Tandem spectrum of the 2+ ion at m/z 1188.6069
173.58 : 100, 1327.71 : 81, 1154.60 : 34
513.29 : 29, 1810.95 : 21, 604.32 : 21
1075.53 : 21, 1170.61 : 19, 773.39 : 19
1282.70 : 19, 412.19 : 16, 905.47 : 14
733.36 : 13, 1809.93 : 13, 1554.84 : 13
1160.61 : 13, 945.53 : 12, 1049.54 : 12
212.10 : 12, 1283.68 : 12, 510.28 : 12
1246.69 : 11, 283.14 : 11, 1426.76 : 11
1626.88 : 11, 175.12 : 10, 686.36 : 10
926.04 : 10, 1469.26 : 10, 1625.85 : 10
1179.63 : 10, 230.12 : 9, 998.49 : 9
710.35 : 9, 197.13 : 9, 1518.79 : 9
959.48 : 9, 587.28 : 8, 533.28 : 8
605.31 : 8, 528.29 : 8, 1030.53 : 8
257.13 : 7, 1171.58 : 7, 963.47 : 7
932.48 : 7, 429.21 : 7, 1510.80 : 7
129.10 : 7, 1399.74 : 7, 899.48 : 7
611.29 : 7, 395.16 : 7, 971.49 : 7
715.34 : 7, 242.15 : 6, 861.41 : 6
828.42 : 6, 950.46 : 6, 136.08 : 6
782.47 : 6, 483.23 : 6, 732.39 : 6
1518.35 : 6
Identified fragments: 129.10 y1-H2O, 136.08 Y immonium, 283.14 int PNA, 412.19 int YFT, 533.28 b5-H2O, 604.32 b6-H2O, 686.36 y5, 733.36 b7-H2O, 773.39 y6, 861.41 b9-H2O, 950.46 b10, 959.48 y8, 1030.53 y9, 1049.54 b11, 1179.63 parent-H2O++, 1327.71 y12, 1399.74 b15-H2O, 1426.76 y13, 1554.84 y15, 1625.85 y16
Proposed sequence: EPLPNAEAGAVPSLASVSYFTQK
Match probability: 0.90
Modified residues: none
Molecular formula: C107H166N26O35
Precursor error: -0.7 ppm
Matched intensity: 33%
Bonds covered: 8 of 22
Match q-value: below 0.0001
Protein: WD repeat- and FYVE domain-containing protein 4 (Wdfy4, E9Q2M9)
Precursor neutral mass: 2375.199 Da
Order not shown by the fragments: E1-E7, G9-A10, P12-L14, S16-V17, Y19-K23

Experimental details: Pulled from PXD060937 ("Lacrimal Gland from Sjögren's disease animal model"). Organism(s): Mus musculus. Sample conditions: material: lacrimal gland; strain: NOR/LtJ (NOD-derived); health: Sjögren's disease model (dry eye); time: 38 weeks of age; extract: urea lysate, S-Trap tryptic digest. Digested with trypsin. Spectra from Orbitrap Fusion ETD, fragmentation method HCD.